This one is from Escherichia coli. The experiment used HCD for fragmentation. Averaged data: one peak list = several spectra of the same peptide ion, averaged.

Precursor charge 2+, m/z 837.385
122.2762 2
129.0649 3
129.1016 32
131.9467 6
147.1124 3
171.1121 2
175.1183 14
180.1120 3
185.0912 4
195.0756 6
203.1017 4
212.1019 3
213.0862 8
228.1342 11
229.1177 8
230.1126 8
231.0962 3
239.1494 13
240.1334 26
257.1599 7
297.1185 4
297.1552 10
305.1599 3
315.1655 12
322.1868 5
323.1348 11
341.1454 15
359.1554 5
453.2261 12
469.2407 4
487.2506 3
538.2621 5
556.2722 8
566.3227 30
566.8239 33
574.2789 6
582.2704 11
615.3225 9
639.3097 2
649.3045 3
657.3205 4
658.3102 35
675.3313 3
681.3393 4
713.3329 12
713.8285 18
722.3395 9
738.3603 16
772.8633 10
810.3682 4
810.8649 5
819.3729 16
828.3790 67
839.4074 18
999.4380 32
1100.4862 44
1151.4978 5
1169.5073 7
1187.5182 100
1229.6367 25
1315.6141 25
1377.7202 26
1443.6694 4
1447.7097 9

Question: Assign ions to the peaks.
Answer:
* 175.1183 = y1
* 322.1868 = y2
* 453.2261 = y3
* 582.2704 = y4
* 681.3393 = y5
* 738.3603 = y6
* 839.4074 = y7
* 999.4380 = y8
* 1100.4862 = y9
* 1187.5182 = y10
* 1315.6141 = y11
* 658.3102 = y11 2+
* 1443.6694 = y12
* 722.3395 = y12 2+
* 772.8633 = y13 2+
* 231.0962 = b2
* 359.1554 = b3
* 487.2506 = b4
* 574.2789 = b5
* 675.3313 = b6
* 305.1599 = y2-NH3
* 1169.5073 = y10-H2O
* 649.3045 = y11-H2O 2+
* 713.3329 = y12-H2O 2+
* 713.8285 = y12-NH3 2+
* 213.0862 = b2-H2O
* 341.1454 = b3-H2O
* 469.2407 = b4-H2O
* 556.2722 = b5-H2O
* 657.3205 = b6-H2O
* 203.1017 = a2
* 828.3790 = precursor-H2O 2+
* 212.1019 = int. TQ-H2O
* 229.1177 = int. VE
* 230.1126 = int. TQ
* 257.1599 = int. QK

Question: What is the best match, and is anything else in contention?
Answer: ETQKSTC[Carbamidomethyl]TGVEMFR
Confidence in the match: secure

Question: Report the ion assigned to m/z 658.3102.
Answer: mz=658.3102; ion=y11 2+; description=the last 11 residues (KSTCTGVEMFR), charge 2+